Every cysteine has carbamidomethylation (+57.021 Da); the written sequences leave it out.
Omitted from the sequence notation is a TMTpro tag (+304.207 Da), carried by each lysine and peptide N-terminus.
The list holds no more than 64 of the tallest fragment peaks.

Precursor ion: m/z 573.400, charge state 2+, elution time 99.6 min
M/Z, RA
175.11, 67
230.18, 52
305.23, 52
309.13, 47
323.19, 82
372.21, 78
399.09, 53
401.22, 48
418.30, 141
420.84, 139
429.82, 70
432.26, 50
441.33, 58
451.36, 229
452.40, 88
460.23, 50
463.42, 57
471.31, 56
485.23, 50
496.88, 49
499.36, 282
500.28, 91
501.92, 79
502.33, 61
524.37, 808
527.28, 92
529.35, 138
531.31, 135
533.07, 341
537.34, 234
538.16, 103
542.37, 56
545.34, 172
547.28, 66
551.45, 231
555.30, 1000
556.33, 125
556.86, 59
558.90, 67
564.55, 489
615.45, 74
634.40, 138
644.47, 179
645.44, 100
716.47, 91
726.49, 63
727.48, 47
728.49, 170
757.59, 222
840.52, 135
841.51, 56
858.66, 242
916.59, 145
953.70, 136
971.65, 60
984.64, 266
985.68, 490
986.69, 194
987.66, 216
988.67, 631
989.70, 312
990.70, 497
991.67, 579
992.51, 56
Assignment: LLLLTLR
Probability correct: 0.90
Alternatives: nothing close
Modifications: only the fixed ones; Calculated mass: 1144.7868 Da; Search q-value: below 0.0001; Order not shown by the fragments: none
Fragment matches: 564.55 -> parent-H2O^2+ | 858.66 -> b5 | 757.59 -> b4 | 644.47 -> b3 | 728.49 -> y6 | 418.30 -> b1 | 953.70 -> b6-H2O | 531.31 -> b2 | 840.52 -> b5-H2O | 645.44 -> b3 M+1 | 372.21 -> y3-NH3 | 615.45 -> y5 | 175.11 -> y1 | 502.33 -> y4 | 971.65 -> b6 | 841.51 -> b5-H2O M+1 | 485.23 -> y4-NH3

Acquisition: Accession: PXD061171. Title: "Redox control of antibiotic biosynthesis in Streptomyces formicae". The sample is from Streptomyces formicae. Conditions of this sample: material: whole-cell biomass; medium: SFM agar; time: 5 days growth. The digest was prepared with trypsin. Spectra from Orbitrap Eclipse, fragmentation method CID. MS2 resolution: low (0.5 m/z tolerance).